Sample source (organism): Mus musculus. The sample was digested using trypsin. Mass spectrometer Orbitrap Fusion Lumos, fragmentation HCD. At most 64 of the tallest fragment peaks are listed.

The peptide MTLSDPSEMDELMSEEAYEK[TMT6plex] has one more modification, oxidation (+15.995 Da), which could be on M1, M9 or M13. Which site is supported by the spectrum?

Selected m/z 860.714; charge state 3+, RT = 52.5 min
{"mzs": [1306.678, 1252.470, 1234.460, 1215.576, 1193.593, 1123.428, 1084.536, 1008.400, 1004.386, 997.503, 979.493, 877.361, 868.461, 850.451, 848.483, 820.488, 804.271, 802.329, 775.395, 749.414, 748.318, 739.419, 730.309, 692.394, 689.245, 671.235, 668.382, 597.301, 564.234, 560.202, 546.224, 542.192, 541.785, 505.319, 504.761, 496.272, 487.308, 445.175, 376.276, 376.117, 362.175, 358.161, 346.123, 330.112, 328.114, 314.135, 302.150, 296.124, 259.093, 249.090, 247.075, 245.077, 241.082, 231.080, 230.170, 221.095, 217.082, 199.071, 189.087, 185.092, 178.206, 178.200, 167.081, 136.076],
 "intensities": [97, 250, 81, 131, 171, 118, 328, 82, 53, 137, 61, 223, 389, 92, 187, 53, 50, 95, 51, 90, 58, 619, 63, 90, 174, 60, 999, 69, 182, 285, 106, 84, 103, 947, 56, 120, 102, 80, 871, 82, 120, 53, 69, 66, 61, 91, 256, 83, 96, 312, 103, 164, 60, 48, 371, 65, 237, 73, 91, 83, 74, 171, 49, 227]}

The peptide is M[Oxidation]TLSDPSEMDELMSEEAYEK[TMT6plex]; the site is M1. Checked against b2 at 249.090, b5 at 564.234 and b8 at 877.361: M1 fits, no fit for M9. Looking at b2 at 249.090, b8 at 877.361 and b11 at 1252.470, the match is with M1, not with M13.

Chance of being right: 99%
Assigned peaks:
- 376.276: y1
- 505.319: y2
- 668.382: y3
- 739.419: y4
- 868.461: y5
- 997.503: y6
- 1084.536: y7
- 1215.576: y8
- 249.090: b2
- 362.175: b3
- 564.234: b5
- 748.318: b7
- 877.361: b8
- 1008.400: b9
- 1123.428: b10
- 1252.470: b11
- 487.308: y2-H2O
- 850.451: y5-H2O
- 979.493: y6-H2O
- 185.092: b2-CH4SO
- 231.080: b2-H2O
- 546.224: b5-H2O
- 730.309: b7-H2O
- 1234.460: b11-H2O
- 221.095: a2
- 189.087: internal-SE-CO
- 199.071: internal-SE-H2O
- 217.082: internal-SE
- 241.082: internal-EE-H2O
- 245.077: internal-DE
- 247.075: internal-MD
- 259.093: internal-EE
- 296.124: internal-PSE-H2O
- 314.135: internal-PSE
- 328.114: internal-SEE-H2O
- 346.123: internal-SEE
- 358.161: internal-DEL
- 376.117: internal-EMD
- 445.175: internal-PSEM
- 560.202: internal-PSEMD
- 689.245: internal-PSEMDE
- 136.076: Imm-Y
- 230.170: cleaved tag